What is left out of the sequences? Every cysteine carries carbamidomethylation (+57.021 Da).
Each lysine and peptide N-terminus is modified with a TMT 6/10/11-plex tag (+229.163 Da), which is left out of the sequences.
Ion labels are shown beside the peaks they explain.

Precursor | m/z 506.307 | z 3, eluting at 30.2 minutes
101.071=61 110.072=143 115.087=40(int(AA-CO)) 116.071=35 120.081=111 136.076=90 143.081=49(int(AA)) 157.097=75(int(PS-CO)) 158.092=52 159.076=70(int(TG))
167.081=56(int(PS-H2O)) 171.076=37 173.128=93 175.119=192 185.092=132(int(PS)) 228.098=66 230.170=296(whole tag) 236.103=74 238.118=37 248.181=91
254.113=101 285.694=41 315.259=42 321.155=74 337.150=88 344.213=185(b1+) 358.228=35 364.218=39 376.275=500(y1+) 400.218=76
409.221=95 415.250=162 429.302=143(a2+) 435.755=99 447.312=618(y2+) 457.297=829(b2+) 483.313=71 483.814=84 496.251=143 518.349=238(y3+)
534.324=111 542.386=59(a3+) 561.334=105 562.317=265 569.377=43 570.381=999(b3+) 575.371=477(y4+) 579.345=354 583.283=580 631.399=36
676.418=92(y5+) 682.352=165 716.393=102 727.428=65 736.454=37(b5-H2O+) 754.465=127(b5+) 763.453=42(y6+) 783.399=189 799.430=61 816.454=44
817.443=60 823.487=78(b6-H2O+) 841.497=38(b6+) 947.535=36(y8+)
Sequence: NIIPSSTGAAK
Conf.: almost certain
Competing matches: -
Modified residues: only the fixed ones | Chemical formula: C61[13C]8H119N15[15N]2O20 | Calculated monoisotopic mass: 1515.9026 Da | Intensity explained: 54% | Bond coverage: 9 of 10 | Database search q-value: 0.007 | Protein: Glyceraldehyde-3-phosphate dehydrogenase (D7RF64) | Location: 202-212 | Residues whose order the peaks leave open: P4-S5

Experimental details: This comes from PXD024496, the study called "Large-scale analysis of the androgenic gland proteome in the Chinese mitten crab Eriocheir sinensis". organism=Eriocheir sinensis. Androgenic glands ground in liquid nitrogen, sonicated in lysis buffer, proteins digested; peptides likely fractionated and analysed by LC-MS/MS on a Q Exactive HF. Sample conditions: material: androgenic gland. Digestion protease: trypsin. Fragment spectra were generated by HCD and measured on Q Exactive HF.